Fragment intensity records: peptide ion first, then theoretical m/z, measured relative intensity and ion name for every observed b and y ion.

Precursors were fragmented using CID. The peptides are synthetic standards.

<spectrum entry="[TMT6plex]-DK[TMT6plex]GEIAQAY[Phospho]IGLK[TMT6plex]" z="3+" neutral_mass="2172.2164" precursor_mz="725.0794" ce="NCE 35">
<mass_to_charge>345.197 351.731 376.276 380.242 444.763 487.270 489.360 501.305 536.824 546.381 551.299 586.818 600.853 636.372 643.360 659.465 702.455 707.881 736.392 757.886 759.477 814.428 842.939 888.519 899.481 902.495 915.021 973.532 1001.603 1072.640 1172.628 1200.699 1271.736 1285.712</mass_to_charge>
<i>16 3 26 3 36 13 16 26 48 73 2 10 100 76 2 39 5 3 1 86 21 44 16 6 15 25 27 33 16 13 10 3 1 3</i>
<annotation>"b1" "b2(2+)" "y1" "b3(2+)" "b4(2+)" "y6(2+)" "y2" "b5(2+)" "b6(2+)" "y3" "y7(2+)" "y8(2+)" "b7(2+)" "b8(2+)" "y9(2+)" "y4" "b2" "y10(2+)" "y11(2+)" "b9(2+)" "b3" "b10(2+)" "b11(2+)" "b4" "b12(2+)" "y5" "y12(2+)" "y6" "b5" "b6" "y8" "b7" "b8" "y9"</annotation>
</spectrum>

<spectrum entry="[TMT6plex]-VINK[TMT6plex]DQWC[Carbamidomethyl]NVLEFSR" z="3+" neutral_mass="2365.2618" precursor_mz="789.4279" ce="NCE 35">
<mass_to_charge>329.239 409.219 442.323 457.315 514.829 538.262 556.366 578.858 651.346 669.817 671.898 750.414 751.913 808.935 858.469 864.457 905.959 913.624 915.011 962.980 979.532 1019.523 1024.488 1028.651 1053.066 1096.582 1156.709 1210.567 1338.626 1342.788 1453.653</mass_to_charge>
<i>8 15 8 6 100 6 4 19 8 1 12 14 11 17 34 9 6 2 25 10 24 21 15 4 9 15 2 10 31 1 4</i>
<annotation>"b1" "y3" "b2" "b4(2+)" "b5(2+)" "y4" "b3" "b6(2+)" "y5" "y10(2+)" "b7(2+)" "y6" "b8(2+)" "b9(2+)" "b10(2+)" "y7" "y12(2+)" "b4" "b11(2+)" "y13(2+)" "b12(2+)" "y14(2+)" "y8" "b5" "b13(2+)" "b14(2+)" "b6" "y9" "y10" "b7" "y11"</annotation>
</spectrum>

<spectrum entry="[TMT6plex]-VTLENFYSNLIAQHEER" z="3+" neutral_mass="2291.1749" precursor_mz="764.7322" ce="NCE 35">
<mass_to_charge>285.635 304.162 329.239 385.183 430.286 433.204 441.725 498.267 543.370 555.289 570.263 598.805 672.413 680.336 698.322 753.870 769.359</mass_to_charge>
<i>5 25 7 10 7 20 12 8 19 12 63 20 37 29 58 17 100</i>
<annotation>"y4(2+)" "y2" "b1" "y6(2+)" "b2" "y3" "y7(2+)" "y8(2+)" "b3" "y9(2+)" "y4" "y10(2+)" "b4" "y11(2+)" "y5" "y12(2+)" "y6"</annotation>
</spectrum>

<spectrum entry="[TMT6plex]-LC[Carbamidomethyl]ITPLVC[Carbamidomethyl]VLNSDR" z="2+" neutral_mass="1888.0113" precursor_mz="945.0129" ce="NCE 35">
<mass_to_charge>343.254 377.178 491.221 503.285 604.305 616.369 703.373 717.417 773.889 814.469 863.404 927.553 962.472 1026.622 1075.556 1172.609 1186.653 1273.657 1285.721 1386.741 1398.805 1512.848 1546.772 1599.880 1714.907</mass_to_charge>
<i>32 2 4 47 6 36 6 64 2 2 21 21 8 25 4 100 11 53 11 22 9 4 47 1 35</i>
<annotation>"b1" "y3" "y4" "b2" "y5" "b3" "y6" "b4" "y13(2+)" "b5" "y7" "b6" "y8" "b7" "y9" "y10" "b8" "y11" "b9" "y12" "b10" "b11" "y13" "b12" "b13"</annotation>
</spectrum>

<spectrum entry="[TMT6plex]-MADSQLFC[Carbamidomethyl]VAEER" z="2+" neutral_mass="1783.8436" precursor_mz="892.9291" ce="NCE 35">
<mass_to_charge>304.162 361.211 432.248 433.204 504.241 547.275 603.310 634.307 712.827 762.365 763.340 875.449 910.409 1022.518 1023.493 1151.551 1182.548 1238.583 1281.617 1352.654 1353.610 1424.647 1481.697 1610.739</mass_to_charge>
<i>9 13 9 3 5 79 4 5 1 23 16 25 14 18 18 7 11 100 10 10 15 20 18 11</i>
<annotation>"y2" "b1" "b2" "y3" "y4" "b3" "y5" "b4" "y12(2+)" "b5" "y6" "b6" "y7" "b7" "y8" "y9" "b8" "y10" "b9" "b10" "y11" "y12" "b11" "b12"</annotation>
</spectrum>

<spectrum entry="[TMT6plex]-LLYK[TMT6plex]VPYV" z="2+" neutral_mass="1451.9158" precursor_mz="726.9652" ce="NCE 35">
<mass_to_charge>281.150 343.254 378.202 456.338 477.271 488.833 538.368 586.894 619.402 668.426 834.529 976.660 997.592 1075.728 1110.676</mass_to_charge>
<i>2 14 7 12 2 52 100 4 11 33 8 10 15 21 16</i>
<annotation>"y2" "b1" "y3" "b2" "y4" "b4(2+)" "b5(2+)" "b6(2+)" "b3" "b7(2+)" "y5" "b4" "y6" "b5" "y7"</annotation>
</spectrum>

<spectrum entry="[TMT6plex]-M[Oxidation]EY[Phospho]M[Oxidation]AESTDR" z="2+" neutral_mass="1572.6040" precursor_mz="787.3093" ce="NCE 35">
<mass_to_charge>290.146 377.206 391.194 478.226 506.248 599.210 607.268 678.305 749.278 825.341 896.313 967.350 1068.370 1096.393 1183.425 1197.413 1284.473 1399.500</mass_to_charge>
<i>6 10 9 100 15 1 9 12 8 2 5 11 18 51 6 10 2 46</i>
<annotation>"y2" "b1" "y3" "y4" "b2" "y9(2+)" "y5" "y6" "b3" "y7" "b4" "b5" "y8" "b6" "b7" "y9" "b8" "b9"</annotation>
</spectrum>

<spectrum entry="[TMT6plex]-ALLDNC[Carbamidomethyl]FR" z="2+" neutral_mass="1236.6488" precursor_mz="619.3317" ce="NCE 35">
<mass_to_charge>301.207 322.187 414.291 482.218 527.375 596.261 642.402 711.288 756.445 824.372 916.476 937.456 1063.544</mass_to_charge>
<i>13 3 16 2 15 100 94 8 8 11 10 14 6</i>
<annotation>"b1" "y2" "b2" "y3" "b3" "y4" "b4" "y5" "b5" "y6" "b6" "y7" "b7"</annotation>
</spectrum>

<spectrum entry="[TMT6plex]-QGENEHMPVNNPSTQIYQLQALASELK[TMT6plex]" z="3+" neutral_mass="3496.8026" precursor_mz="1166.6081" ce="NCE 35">
<mass_to_charge>358.229 376.276 415.250 445.281 462.722 489.360 528.242 544.293 544.829 576.769 601.371 618.402 626.303 658.336 665.401 683.325 705.434 740.346 746.932 776.472 787.378 788.872 803.474 832.388 867.504 882.912 889.556 924.437 946.942 960.593 961.543 1003.484 1010.070 1055.478 1085.015 1088.651 1124.113 1149.045 1152.531 1173.647 1201.735 1205.587 1222.173 1251.599 1269.616 1287.694 1305.134 1329.794 1361.677 1365.642 1397.195 1420.744 1440.711 1477.766 1479.685 1492.857 1505.232 1542.287 1561.774 1570.798 1576.738 1605.941 1663.770 1734.000 1764.817 1835.048 1892.876 1922.080</mass_to_charge>
<i>2 13 2 1 4 17 4 5 2 2 2 15 4 6 1 8 44 9 2 56 17 11 4 7 2 6 43 49 48 51 26 63 14 100 16 54 13 17 2 1 37 38 27 17 59 12 61 26 51 14 35 3 10 3 32 48 6 1 17 4 2 13 4 5 2 4 2 1</i>
<annotation>"b1" "y1" "b2" "y6(2+)" "b6(2+)" "y2" "b7(2+)" "b3" "y8(2+)" "b8(2+)" "y9(2+)" "y3" "b9(2+)" "b4" "y10(2+)" "b10(2+)" "y4" "b11(2+)" "y11(2+)" "y5" "b5" "b12(2+)" "y12(2+)" "b13(2+)" "y13(2+)" "b14(2+)" "y6" "b6" "b15(2+)" "y7" "y15(2+)" "b16(2+)" "y16(2+)" "b7" "b17(2+)" "y8" "y18(2+)" "b18(2+)" "b8" "y19(2+)" "y9" "b19(2+)" "y20(2+)" "b9" "b20(2+)" "y21(2+)" "b21(2+)" "y10" "b22(2+)" "b10" "b23(2+)" "y23(2+)" "b24(2+)" "y24(2+)" "b11" "y11" "b25(2+)" "y25(2+)" "b26(2+)" "y26(2+)" "b12" "y12" "b13" "y13" "b14" "y14" "b15" "y15"</annotation>
</spectrum>